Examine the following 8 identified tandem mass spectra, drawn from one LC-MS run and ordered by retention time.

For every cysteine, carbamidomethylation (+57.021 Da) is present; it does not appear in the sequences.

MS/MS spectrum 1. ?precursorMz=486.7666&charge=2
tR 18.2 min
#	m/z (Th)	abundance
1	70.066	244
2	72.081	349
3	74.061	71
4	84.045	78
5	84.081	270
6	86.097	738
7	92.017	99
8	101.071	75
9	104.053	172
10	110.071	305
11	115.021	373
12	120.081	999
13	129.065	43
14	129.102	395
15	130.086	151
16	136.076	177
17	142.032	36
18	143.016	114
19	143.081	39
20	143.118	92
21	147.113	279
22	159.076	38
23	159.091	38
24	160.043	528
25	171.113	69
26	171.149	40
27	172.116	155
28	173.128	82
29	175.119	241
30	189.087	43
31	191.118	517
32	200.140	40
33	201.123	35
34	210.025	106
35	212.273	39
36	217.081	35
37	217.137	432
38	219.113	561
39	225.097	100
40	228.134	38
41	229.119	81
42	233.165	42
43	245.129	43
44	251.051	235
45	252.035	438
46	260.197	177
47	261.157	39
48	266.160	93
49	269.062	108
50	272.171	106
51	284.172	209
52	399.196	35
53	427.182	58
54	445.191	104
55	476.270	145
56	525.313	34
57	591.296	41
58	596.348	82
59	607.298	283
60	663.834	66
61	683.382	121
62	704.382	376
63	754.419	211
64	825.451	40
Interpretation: FAASAAAVHK
Reliability: 0.99
Ions assigned:
| m/z | ion |
|---|---|
| 72.081 | imm(V) |
| 84.081 | imm(K-NH3) |
| 110.071 | imm(H) |
| 120.081 | imm(F) |
| 129.102 | y(1)-H2O |
| 130.086 | y(1)-NH3 |
| 147.113 | y(1) |
| 191.118 | a(2) |
| 219.113 | b(2) |
| 266.160 | y(2)-H2O |
| 284.172 | y(2) |
| 525.313 | y(5) |
| 596.348 | y(6) |
| 683.382 | y(7) |
| 754.419 | y(8) |
| 825.451 | y(9) |

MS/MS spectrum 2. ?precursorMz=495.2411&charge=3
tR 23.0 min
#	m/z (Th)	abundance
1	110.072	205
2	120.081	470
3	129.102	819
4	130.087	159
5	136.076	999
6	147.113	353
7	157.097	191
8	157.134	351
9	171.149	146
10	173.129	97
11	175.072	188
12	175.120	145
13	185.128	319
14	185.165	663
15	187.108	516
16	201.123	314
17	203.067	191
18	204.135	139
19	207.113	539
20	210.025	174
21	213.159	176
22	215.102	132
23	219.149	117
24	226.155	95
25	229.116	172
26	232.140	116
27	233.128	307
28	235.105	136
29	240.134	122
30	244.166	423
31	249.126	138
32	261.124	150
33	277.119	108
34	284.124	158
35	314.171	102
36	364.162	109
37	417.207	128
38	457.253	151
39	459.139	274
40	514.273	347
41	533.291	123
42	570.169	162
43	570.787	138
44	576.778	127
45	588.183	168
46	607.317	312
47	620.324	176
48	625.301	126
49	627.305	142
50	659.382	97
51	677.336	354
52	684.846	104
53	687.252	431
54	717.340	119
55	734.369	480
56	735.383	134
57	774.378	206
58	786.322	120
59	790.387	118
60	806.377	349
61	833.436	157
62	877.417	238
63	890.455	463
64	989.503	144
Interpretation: YAPYAQDDKEVGK
Reliability: 0.99
Ions assigned:
| m/z | ion |
|---|---|
| 129.102 | y(1)-H2O |
| 130.087 | y(1)-NH3 |
| 136.076 | imm(Y) |
| 147.113 | y(1) |
| 187.108 | y(2)-NH3 |
| 204.135 | y(2) |
| 207.113 | a(2) |
| 235.105 | b(2) |
| 417.207 | y(11)³⁺ |
| 576.778 | y(10)²⁺ |
| 625.301 | y(11)²⁺ |
| 790.387 | y(7) |
| 989.503 | y(9) |
Probably mixed in: LAEYGPQGR, charge 2, m/z 495.75; its peaks: y(1) 175.120, b(2) 185.128, y(2) 232.140, b(3) 314.171, y(4) 457.253, y(5) 514.273, y(6) 677.336, y(7) 806.377, y(8) 877.417

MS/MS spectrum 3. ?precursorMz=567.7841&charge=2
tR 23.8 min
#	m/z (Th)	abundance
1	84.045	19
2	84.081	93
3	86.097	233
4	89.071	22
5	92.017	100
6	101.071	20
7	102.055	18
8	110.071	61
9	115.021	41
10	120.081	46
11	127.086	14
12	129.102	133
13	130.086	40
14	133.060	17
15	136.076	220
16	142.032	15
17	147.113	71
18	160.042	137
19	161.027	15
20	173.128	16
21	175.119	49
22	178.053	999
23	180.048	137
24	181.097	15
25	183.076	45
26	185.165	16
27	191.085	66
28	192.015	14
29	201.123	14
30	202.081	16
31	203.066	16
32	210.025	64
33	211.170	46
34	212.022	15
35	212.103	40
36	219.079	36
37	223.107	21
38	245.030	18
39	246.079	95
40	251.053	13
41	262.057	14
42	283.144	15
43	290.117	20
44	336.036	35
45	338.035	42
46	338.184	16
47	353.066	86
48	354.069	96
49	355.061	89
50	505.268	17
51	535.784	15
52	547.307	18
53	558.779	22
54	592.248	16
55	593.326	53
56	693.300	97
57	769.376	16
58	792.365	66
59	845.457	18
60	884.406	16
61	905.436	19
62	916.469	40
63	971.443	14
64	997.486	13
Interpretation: QTLVTGEACR
Reliability: 0.90
Ions assigned:
| m/z | ion |
|---|---|
| 84.045 | imm(E-H2O) |
| 86.097 | imm(L/I) |
| 101.071 | a(1) |
| 102.055 | imm(E) |
| 175.119 | y(1) |
| 212.103 | b(2)-H2O |
| 558.779 | parent-H2O²⁺ |
| 592.248 | y(5) |
| 693.300 | y(6) |
| 792.365 | y(7) |
| 905.436 | y(8) |

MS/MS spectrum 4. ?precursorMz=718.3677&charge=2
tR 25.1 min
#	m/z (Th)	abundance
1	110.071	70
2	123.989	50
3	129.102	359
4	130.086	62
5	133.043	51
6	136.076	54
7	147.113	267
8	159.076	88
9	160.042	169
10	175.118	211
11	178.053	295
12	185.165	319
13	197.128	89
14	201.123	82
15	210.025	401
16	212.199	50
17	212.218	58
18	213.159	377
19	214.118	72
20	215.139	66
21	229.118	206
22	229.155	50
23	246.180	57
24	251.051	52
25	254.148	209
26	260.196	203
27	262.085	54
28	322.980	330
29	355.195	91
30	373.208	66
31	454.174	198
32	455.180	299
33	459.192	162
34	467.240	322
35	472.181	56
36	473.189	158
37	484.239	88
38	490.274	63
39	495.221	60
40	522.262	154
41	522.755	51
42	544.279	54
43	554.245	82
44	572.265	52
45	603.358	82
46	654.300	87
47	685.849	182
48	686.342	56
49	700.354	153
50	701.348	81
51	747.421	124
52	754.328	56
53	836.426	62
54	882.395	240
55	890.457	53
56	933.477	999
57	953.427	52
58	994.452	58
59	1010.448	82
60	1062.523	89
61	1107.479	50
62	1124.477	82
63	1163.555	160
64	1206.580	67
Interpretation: IVVNGAGASATSCTK
Reliability: 0.98
Ions assigned:
| m/z | ion |
|---|---|
| 129.102 | y(1)-H2O |
| 130.086 | y(1)-NH3 |
| 133.043 | imm(C(cam)) |
| 147.113 | y(1) |
| 185.165 | a(2) |
| 213.159 | b(2) |
| 495.221 | y(4) |
| 554.245 | y(12)-NH3²⁺ |
| 754.328 | y(7) |
| 882.395 | y(9) |
| 953.427 | y(10) |
| 1010.448 | y(11) |
| 1107.479 | y(12)-NH3 |
| 1124.477 | y(12) |
Probably mixed in: GTLTEPGKESPYR, charge 2, m/z 717.86; its peaks: b(2) 159.076, y(1) 175.118, b(4) 373.208, y(4) 522.262, y(7) 836.426, y(8) 933.477, y(9) 1062.523, y(10) 1163.555

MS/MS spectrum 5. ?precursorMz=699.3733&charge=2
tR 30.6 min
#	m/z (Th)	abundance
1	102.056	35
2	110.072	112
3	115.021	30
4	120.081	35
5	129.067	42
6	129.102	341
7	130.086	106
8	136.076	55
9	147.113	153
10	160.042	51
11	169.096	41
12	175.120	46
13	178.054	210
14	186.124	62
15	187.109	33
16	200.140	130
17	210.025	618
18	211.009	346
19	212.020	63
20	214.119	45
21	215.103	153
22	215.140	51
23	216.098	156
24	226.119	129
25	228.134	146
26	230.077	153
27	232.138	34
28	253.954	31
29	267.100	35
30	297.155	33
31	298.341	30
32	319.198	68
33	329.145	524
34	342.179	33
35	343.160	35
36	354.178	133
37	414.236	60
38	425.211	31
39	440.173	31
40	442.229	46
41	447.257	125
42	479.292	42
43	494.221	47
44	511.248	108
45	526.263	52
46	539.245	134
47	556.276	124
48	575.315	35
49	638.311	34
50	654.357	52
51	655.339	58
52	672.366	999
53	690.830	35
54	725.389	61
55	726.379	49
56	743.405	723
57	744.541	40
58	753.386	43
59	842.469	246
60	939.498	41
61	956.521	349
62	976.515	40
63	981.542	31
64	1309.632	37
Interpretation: VDNLNVAPQQTAK
Reliability: 0.99
Ions assigned:
| m/z | ion |
|---|---|
| 129.102 | y(1)-H2O |
| 130.086 | y(1)-NH3 |
| 147.113 | y(1) |
| 169.096 | internal AP |
| 186.124 | internal NV-CO |
| 187.109 | a(2) |
| 200.140 | y(2)-H2O |
| 214.119 | internal NV |
| 215.103 | b(2) |
| 226.119 | internal PQ |
| 228.134 | internal NL |
| 230.077 | internal DN |
| 297.155 | internal APQ |
| 319.198 | y(3) |
| 329.145 | b(3) |
| 342.179 | internal NLN |
| 343.160 | internal DNL |
| 354.178 | internal PQQ |
| 414.236 | a(4) |
| 442.229 | b(4) |
| 447.257 | y(4) |
| 526.263 | internal PQQTA |
| 539.245 | b(5)-NH3 |
| 556.276 | b(5) |
| 575.315 | y(5) |
| 638.311 | b(6)-NH3 |
| 654.357 | y(6)-H2O |
| 655.339 | b(6) |
| 672.366 | y(6) |
| 725.389 | y(7)-H2O |
| 726.379 | b(7) |
| 743.405 | y(7) |
| 842.469 | y(8) |
| 939.498 | y(9)-NH3 |
| 956.521 | y(9) |

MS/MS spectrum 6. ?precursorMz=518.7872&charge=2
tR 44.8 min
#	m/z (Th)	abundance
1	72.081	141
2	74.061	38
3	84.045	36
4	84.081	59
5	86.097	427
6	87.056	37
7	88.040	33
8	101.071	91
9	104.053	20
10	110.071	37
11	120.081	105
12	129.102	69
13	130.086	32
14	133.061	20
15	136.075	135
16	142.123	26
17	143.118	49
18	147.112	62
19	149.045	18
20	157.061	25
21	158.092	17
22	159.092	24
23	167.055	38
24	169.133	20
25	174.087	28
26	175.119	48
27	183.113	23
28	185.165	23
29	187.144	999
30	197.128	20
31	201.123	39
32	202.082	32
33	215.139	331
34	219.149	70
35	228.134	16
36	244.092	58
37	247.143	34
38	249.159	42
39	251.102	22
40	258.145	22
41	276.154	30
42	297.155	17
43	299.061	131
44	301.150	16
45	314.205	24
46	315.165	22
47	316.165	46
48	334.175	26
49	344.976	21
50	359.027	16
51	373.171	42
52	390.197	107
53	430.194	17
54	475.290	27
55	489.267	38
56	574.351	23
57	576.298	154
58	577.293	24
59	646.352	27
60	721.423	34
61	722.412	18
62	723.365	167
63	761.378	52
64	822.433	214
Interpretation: TIVFSVNEK
Reliability: 0.99
Ions assigned:
| m/z | ion |
|---|---|
| 72.081 | imm(V) |
| 74.061 | a(1) |
| 84.045 | imm(E-H2O) |
| 84.081 | imm(K-NH3) |
| 86.097 | imm(L/I) |
| 87.056 | imm(N) |
| 120.081 | imm(F) |
| 129.102 | y(1)-H2O |
| 130.086 | y(1)-NH3 |
| 147.112 | y(1) |
| 187.144 | a(2) |
| 197.128 | b(2)-H2O |
| 215.139 | b(2) |
| 219.149 | internal VF-CO |
| 244.092 | internal NE |
| 247.143 | internal VF |
| 258.145 | y(2)-H2O |
| 276.154 | y(2) |
| 301.150 | internal SVN |
| 314.205 | b(3) |
| 316.165 | internal VFS-H2O |
| 334.175 | internal VFS |
| 373.171 | y(3)-NH3 |
| 390.197 | y(3) |
| 430.194 | internal SVNE |
| 489.267 | y(4) |
| 576.298 | y(5) |
| 723.365 | y(6) |
| 822.433 | y(7) |

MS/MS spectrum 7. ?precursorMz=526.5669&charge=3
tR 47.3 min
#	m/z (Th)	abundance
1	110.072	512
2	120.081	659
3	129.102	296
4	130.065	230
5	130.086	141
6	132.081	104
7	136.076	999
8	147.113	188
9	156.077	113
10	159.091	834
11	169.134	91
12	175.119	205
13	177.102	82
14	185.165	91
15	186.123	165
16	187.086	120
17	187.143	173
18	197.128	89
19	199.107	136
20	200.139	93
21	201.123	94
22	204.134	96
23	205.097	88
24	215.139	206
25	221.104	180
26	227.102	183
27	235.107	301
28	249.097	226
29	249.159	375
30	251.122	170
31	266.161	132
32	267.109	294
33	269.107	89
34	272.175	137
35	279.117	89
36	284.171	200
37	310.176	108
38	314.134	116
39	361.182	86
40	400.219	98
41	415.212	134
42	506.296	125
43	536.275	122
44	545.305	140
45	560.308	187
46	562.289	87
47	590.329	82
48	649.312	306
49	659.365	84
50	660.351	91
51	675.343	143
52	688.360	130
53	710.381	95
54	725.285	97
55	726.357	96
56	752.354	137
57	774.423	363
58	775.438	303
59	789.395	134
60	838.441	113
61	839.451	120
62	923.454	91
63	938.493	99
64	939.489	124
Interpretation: EHPESYWSFMHK
Reliability: 0.99
Ions assigned:
| m/z | ion |
|---|---|
| 110.072 | imm(H) |
| 120.081 | imm(F) |
| 129.102 | y(1)-H2O |
| 130.086 | y(1)-NH3 |
| 136.076 | imm(Y) |
| 147.113 | y(1) |
| 159.091 | imm(W) |
| 249.097 | b(2)-H2O |
| 266.161 | y(2)-H2O |
| 267.109 | b(2) |
| 284.171 | y(2) |
| 314.134 | internal PES |
| 415.212 | y(3) |
| 649.312 | y(5) |
| 725.285 | b(6)-H2O |

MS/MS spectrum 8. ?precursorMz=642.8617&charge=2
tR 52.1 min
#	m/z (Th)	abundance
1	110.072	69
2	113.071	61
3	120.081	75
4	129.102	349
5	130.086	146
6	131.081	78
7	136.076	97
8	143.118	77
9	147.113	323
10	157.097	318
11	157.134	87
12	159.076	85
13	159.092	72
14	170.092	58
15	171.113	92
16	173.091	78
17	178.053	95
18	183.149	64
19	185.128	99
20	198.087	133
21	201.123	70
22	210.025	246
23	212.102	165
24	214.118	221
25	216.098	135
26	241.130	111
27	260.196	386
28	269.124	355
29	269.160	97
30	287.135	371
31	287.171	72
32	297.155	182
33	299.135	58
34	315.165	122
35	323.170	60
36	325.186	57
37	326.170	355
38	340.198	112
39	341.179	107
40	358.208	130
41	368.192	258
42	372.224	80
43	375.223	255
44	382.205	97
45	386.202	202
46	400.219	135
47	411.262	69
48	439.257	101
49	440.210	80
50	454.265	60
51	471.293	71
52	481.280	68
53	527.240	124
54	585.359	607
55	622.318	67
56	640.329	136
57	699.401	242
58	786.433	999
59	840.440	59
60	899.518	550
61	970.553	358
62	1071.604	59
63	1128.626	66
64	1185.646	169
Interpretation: VGGTAISNPIDIK
Reliability: 0.99
Ions assigned:
| m/z | ion |
|---|---|
| 129.102 | a(2) |
| 130.086 | y(1)-NH3 |
| 131.081 | internal GT-CO |
| 147.113 | y(1) |
| 157.097 | b(2) |
| 157.134 | internal AI-CO |
| 159.076 | internal GT |
| 173.091 | internal TA |
| 185.128 | internal AI |
| 198.087 | internal GGT-H2O |
| 201.123 | internal IS |
| 212.102 | internal NP |
| 214.118 | b(3) |
| 216.098 | internal GGT |
| 260.196 | y(2) |
| 287.135 | internal GGTA |
| 287.171 | a(4) |
| 297.155 | b(4)-H2O |
| 299.135 | internal SNP |
| 315.165 | b(4) |
| 325.186 | internal NPI |
| 326.170 | internal PID |
| 358.208 | a(5) |
| 368.192 | b(5)-H2O |
| 375.223 | y(3) |
| 386.202 | b(5) |
| 439.257 | internal PIDI |
| 440.210 | internal NPID |
| 481.280 | b(6)-H2O |
| 585.359 | y(5) |
| 699.401 | y(6) |
| 786.433 | y(7) |
| 899.518 | y(8) |
| 970.553 | y(9) |
| 1071.604 | y(10) |
| 1128.626 | y(11) |
| 1185.646 | y(12) |

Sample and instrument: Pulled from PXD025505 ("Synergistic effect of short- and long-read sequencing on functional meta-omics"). The study compares short-read, long-read and hybrid metagenomic assemblies for gene and protein prediction. For one human fecal sample from a healthy volunteer, metatranscriptomic and metaproteomic data were used to check the metagenome-based protein predictions. The single metaproteomic run is searched against the predicted protein databases. Conditions of this sample: organism: human gut metagenome; material: feces; clinical group: healthy; extract: protein fraction from sequential DNA/RNA/protein extraction, in-gel tryptic digest. Digested with trypsin. MS instrument: Q Exactive HF.